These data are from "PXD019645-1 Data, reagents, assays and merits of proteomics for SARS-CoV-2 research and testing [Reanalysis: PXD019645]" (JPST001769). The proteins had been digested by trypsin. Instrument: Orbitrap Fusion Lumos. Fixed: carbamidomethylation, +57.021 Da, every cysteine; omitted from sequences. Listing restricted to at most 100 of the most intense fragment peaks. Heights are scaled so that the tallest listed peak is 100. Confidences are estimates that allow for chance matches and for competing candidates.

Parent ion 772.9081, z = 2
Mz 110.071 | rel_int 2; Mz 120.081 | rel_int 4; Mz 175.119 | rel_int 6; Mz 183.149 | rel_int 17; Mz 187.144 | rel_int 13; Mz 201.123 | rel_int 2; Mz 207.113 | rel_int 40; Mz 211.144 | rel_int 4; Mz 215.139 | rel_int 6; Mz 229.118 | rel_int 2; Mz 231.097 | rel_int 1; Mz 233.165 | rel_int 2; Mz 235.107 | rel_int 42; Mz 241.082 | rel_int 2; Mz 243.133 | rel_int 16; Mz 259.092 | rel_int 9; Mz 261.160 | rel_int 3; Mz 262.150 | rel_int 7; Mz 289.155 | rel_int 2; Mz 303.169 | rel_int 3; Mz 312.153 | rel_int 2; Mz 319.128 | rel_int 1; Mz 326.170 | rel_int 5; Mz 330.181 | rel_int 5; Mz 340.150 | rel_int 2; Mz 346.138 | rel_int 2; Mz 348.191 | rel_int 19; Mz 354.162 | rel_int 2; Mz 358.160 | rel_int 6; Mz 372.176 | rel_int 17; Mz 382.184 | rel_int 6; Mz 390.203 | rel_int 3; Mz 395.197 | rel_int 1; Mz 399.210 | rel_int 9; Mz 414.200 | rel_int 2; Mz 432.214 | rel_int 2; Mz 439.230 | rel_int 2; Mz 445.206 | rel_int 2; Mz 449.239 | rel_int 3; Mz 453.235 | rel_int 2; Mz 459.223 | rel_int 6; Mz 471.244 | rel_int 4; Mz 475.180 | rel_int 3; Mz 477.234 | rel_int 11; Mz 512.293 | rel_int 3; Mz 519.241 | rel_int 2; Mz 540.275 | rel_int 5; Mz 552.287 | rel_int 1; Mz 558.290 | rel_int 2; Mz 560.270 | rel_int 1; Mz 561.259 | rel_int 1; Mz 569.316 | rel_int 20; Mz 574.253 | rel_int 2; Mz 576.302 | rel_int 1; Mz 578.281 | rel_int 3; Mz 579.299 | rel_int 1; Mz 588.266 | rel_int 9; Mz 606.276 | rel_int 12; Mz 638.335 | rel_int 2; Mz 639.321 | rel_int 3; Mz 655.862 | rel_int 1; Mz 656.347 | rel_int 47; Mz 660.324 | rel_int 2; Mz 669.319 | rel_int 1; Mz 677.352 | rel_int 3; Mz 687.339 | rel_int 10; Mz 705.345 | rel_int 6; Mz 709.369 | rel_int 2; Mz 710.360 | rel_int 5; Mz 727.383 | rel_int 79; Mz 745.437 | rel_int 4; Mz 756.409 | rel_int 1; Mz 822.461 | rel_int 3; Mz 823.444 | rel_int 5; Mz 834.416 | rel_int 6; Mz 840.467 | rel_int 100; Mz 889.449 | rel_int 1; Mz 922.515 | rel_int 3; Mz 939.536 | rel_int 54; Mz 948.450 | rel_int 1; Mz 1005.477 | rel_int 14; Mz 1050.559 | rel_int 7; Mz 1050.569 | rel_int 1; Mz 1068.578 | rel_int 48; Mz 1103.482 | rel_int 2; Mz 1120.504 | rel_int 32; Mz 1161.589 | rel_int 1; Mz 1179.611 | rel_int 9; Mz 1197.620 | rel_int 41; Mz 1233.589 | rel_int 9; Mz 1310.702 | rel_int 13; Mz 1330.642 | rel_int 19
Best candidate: SFLEEVLASGLHSR
Estimated confidence: very strong, 99%
Monoisotopic mass: 1543.7995 Da | Backbone bonds with an ion: 12 of 13 | Observed mass: 1543.802 Da | Order not shown by the fragments: S1-F2
Peaks accounted for:
* 110.071 = H immonium
* 120.081 = F immonium
* 175.119 = y1
* 201.123 = int. EV-CO
* 207.113 = a2
* 215.139 = int. LE-CO
* 229.118 = int. EV
* 231.097 = int. EE-CO
* 233.165 = int. FL-CO
* 235.107 = b2
* 241.082 = int. EE-H2O
* 243.133 = int. LE
* 259.092 = int. EE
* 261.160 = int. FL
* 262.150 = y2
* 330.181 = b3-H2O
* 340.150 = int. EEV-H2O
* 348.191 = b3
* 354.162 = int. LEE-H2O
* 358.160 = int. EEV
* 372.176 = int. LEE
* 382.184 = y3-NH3
* 390.203 = int. FLE
* 399.210 = y3
* 449.239 = a4
* 459.223 = b4-H2O
* 471.244 = int. LEEV
* 477.234 = b4
* 512.293 = y4
* 519.241 = int. FLEE
* 552.287 = y5-NH3
* 569.316 = y5
* 578.281 = a5
* 588.266 = b5-H2O
* 606.276 = b5
* 638.335 = y6-H2O
* 639.321 = y6-NH3
* 655.862 = y12 2+
* 656.347 = y6
* 677.352 = a6
* 687.339 = b6-H2O
* 705.345 = b6
* 709.369 = y7-H2O
* 710.360 = y7-NH3
* 727.383 = y7
* 822.461 = y8-H2O
* 823.444 = y8-NH3
* 840.467 = y8
* 922.515 = y9-NH3
* 939.536 = y9
* 1050.569 = y10-H2O
* 1068.578 = y10
* 1179.611 = y11-H2O
* 1197.620 = y11
* 1310.702 = y12